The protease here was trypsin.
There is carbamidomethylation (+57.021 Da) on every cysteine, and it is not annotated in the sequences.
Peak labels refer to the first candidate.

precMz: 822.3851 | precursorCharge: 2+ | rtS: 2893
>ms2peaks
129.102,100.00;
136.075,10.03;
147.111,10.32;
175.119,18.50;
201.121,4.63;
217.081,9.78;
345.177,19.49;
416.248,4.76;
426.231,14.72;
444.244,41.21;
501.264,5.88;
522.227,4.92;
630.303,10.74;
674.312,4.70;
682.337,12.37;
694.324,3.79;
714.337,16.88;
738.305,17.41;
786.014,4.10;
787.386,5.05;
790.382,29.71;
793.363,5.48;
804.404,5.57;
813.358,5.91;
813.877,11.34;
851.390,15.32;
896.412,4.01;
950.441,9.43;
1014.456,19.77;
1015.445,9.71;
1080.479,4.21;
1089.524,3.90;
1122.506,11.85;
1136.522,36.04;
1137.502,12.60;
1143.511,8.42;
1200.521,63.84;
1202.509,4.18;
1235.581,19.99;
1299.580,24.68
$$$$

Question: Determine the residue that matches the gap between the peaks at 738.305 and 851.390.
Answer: The observed gap, 113.085, agrees with the residue mass of leucine or isoleucine (L/I), 113.084.

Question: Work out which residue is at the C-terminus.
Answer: Arginine, symbol R.

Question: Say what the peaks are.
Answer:
  175.119 y1 +R
  522.227 y4 +AM[Oxidation]E
  738.305 y6 +SE
  851.390 y7 +I
  1014.456 y8 +Y
  1143.511 y9 +E
  1200.521 y10 +G
  1299.580 y11 +V
  714.337 y12^2 +K
  217.081 b2 +SE
  345.177 b3 +K
  444.244 b4 +V
  501.264 b5 +G
  630.303 b6 +E
  793.363 b7 +Y
  674.312 y6-CH4SO
  787.386 y7-CH4SO
  1136.522 y10-CH4SO
  1235.581 y11-CH4SO
  426.231 b4-H2O
  416.248 a4
  790.382 parent-CH4SO^2
  813.877 parent-NH3^2
  201.121 int(IS)
  136.075 Y immonium

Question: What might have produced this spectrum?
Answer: SEKVGEYISEAM[Oxidation]ER (99%)

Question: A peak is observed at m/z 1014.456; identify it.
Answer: m/z 1014.456 corresponds to y8, i.e. the last 8 residues (YISEAMER), charge 1+.

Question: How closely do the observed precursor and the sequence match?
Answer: Error in ppm: +2.9 (calculated m/z 822.3827).

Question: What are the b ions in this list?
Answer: b2, b3, b4, b5, b6 and b7.

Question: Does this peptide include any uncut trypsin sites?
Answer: Cleavage was missed after K3, for a total of 1.